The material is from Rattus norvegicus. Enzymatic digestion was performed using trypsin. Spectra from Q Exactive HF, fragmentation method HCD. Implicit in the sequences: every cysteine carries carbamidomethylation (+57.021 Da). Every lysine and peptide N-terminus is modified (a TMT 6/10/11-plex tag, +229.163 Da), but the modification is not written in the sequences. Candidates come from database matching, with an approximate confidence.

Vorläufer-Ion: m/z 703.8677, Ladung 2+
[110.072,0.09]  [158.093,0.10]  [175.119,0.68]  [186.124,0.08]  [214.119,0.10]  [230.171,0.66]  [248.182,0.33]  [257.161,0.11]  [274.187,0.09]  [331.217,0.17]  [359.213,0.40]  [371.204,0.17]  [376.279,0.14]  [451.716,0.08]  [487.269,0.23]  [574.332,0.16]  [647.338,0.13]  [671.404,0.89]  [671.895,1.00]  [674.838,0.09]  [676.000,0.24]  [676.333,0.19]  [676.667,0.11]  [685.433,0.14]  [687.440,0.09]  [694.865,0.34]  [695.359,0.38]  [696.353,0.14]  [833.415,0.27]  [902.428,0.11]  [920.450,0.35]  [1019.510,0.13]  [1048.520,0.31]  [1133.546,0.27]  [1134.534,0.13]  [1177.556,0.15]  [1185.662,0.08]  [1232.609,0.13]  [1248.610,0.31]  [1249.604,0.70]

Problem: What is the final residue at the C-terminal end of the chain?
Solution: Arginine, symbol R.

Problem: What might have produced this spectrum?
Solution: EQSQMSVNVR, very high

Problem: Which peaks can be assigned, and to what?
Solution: 158.093 (y1-NH3), 175.119 (y1), 186.124 (VN-CO internal), 214.119 (VN internal), 230.171 (intact tag), 257.161 (y2-NH3), 274.187 (y2), 331.217 (a1), 359.213 (b1), 371.204 (y3-NH3), 487.269 (b2), 574.332 (y5), 694.865 (precursor-H2O^2), 695.359 (precursor-NH3^2), 902.428 (b6-H2O), 1019.510 (b7), 1048.520 (y9), 1133.546 (b8), 1232.609 (b9)

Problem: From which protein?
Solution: Threonine--tRNA ligase, mitochondrial (Tars2, Q68FW7), residues 680 to 689; the same sequence is also encoded elsewhere (other genes: 1).

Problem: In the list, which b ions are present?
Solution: b1, b2, b7, b8 and b9.